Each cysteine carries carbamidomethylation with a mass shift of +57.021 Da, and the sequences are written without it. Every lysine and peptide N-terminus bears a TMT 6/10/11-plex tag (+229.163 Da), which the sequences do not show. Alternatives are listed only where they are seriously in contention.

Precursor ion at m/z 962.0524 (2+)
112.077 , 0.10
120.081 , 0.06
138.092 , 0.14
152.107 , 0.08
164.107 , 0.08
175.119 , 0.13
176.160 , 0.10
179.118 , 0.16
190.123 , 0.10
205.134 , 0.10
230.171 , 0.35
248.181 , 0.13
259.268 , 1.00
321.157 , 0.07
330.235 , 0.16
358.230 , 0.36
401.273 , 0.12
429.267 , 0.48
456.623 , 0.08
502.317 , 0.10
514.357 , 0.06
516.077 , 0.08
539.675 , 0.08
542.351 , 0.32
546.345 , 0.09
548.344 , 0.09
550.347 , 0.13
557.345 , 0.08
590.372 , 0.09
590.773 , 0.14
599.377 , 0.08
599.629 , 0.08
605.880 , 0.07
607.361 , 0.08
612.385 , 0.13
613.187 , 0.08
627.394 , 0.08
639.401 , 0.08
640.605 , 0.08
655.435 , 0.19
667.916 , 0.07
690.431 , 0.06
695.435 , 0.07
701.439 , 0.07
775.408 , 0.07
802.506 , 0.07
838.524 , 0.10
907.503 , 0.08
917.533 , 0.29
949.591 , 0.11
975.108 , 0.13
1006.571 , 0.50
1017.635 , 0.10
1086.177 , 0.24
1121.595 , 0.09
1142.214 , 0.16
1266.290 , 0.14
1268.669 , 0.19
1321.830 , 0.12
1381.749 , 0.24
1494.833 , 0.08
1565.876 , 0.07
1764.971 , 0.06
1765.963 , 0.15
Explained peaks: 175.119 is y1, 607.361 is y5, 907.503 is y8, 1006.571 is y9, 1121.595 is y10, 1268.669 is y11, 1381.749 is y12, 1494.833 is y13, 1565.876 is y14, 358.230 is b1, 429.267 is b2, 542.351 is b3, 655.435 is b4, 802.506 is b5, 917.533 is b6, 321.157 is y2-17, 330.235 is a1, 401.273 is a2, 514.357 is a3, 120.081 is Imm-F, 230.171 is cleaved tag
Peptide call: QAILFDVSNVLGVYR
Est. probability: 99%
Chemical formula: C86[13C]4H144N21[15N]O24
Calculated mass: 1922.0828 Da
Mass error: +3.9 ppm
Cleavages seen: 9 of 14
Neutral mass: 1922.090 Da
Order not shown by the fragments: S8-V10, L11-Y14

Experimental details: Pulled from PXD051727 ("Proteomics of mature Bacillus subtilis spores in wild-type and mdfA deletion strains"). Material from Bacillus subtilis PY79 was analysed. The sample: strain: PY79; material: mature spores; extract: high pH reversed-phase peptide fraction; fraction: 7. The peptides come from proteins digested with trypsin. Data were collected on Orbitrap Fusion.